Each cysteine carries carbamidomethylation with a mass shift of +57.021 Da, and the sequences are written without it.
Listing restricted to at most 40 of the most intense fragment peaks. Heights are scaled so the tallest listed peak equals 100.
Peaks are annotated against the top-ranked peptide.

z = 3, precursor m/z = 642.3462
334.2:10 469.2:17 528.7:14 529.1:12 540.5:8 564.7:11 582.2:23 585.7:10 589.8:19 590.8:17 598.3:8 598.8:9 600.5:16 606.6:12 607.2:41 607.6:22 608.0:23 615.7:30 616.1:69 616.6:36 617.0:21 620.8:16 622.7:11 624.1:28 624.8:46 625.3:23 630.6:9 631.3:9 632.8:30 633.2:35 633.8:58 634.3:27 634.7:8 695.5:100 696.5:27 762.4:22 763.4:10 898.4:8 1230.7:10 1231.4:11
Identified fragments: y7 (762.4), y11 (1230.7), y11^2 (616.1), y14^3 +QLI (529.1), b4 (469.2), b6 +LI (695.5), b10^2 or b5 (582.2), b6+i (696.5), y7+i (763.4)
Best match: ARIQLIPQNEGDASKER [very likely]
Mods: none | Theoretical neutral mass: 1924.0126 Da | Mass error: +2.1 ppm | Share of listed intensity explained: 32% | Bond coverage: 4 of 16 | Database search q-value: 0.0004 | Observed mass: 1924.017 Da | Order not fixed by the main ion series: A1-I3, P7-E10, G11-R17

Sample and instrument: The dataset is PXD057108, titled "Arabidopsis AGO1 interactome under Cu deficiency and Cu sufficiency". Organism(s): Arabidopsis thaliana. Proteins were subjected to digestion with trypsin. Instrument: Orbitrap Fusion (fragmentation by CID). The fragment scans are low resolution (about ±0.5 m/z).